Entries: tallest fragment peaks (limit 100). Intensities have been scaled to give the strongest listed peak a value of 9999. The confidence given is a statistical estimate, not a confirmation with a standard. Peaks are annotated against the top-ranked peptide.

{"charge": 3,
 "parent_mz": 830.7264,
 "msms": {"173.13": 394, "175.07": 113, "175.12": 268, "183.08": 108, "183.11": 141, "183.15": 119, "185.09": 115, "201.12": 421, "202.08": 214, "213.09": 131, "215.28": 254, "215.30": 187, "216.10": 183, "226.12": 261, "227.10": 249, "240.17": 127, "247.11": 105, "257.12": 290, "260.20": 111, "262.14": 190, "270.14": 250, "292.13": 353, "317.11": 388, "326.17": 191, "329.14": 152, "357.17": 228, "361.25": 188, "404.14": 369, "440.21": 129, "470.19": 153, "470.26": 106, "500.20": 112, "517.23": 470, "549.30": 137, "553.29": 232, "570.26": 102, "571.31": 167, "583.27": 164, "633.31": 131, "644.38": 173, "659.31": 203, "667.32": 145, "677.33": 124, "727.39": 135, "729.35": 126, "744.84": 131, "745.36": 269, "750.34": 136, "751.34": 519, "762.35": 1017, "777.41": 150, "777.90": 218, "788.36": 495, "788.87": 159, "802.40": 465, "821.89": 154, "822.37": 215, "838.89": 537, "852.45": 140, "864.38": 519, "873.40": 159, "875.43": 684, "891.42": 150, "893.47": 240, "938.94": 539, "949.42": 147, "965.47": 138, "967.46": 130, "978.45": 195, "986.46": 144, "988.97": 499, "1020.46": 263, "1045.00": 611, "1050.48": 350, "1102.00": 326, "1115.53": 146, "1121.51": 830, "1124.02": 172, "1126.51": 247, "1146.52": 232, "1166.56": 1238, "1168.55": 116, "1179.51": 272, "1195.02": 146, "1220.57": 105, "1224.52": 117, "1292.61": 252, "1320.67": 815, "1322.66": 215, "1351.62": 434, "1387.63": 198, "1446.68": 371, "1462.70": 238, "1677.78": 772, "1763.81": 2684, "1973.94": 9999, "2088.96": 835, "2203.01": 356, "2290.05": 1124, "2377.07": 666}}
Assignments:
173.13 → a2
175.07 → int(SS)
175.12 → y1
183.11 → b2-H2O
185.09 → int(DP-CO)
201.12 → b2
202.08 → int(SN)
213.09 → int(DP)
270.14 → b3-H2O
317.11 → int(SND)
326.17 → int(DPL)
404.14 → int(SSND)
440.21 → int(NDPL)
500.20 → b5-NH3
517.23 → b5
549.30 → y5
744.84 → y13²⁺
788.36 → y14²⁺
838.89 → y15²⁺
873.40 → y16-H2O²⁺
938.94 → y17²⁺
978.45 → y18-H2O²⁺
1045.00 → y19²⁺
1102.00 → y20²⁺
1387.63 → y12
1763.81 → y16
1973.94 → y18
2088.96 → y19
2203.01 → y20
2290.05 → y21
2377.07 → y22
Leading candidate: LSSNDPLSTSTSSTDRYESLSSR, 99%
Modified residues: none
Chemical formula: C100H164N30O44
Mass error: +2.2 ppm
Explained intensity: 55%
Bond coverage: 13 of 22
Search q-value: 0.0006
Source protein: Protein phosphatase 1 regulatory subunit 12A (ppp1r12a, Q6DRG7)
Residues: 909-931
Species: Danio rerio
Precursor neutral mass: 2489.157 Da

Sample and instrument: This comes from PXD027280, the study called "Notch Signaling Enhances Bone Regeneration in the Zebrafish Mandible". Biological source: Danio rerio. Conditions of this sample: material: regenerating mandible tissue. Enzyme: trypsin. The data come from Q Exactive HF. These are deconvoluted peaks, so an ion of higher charge, the precursor included, can appear at its 1+ m/z.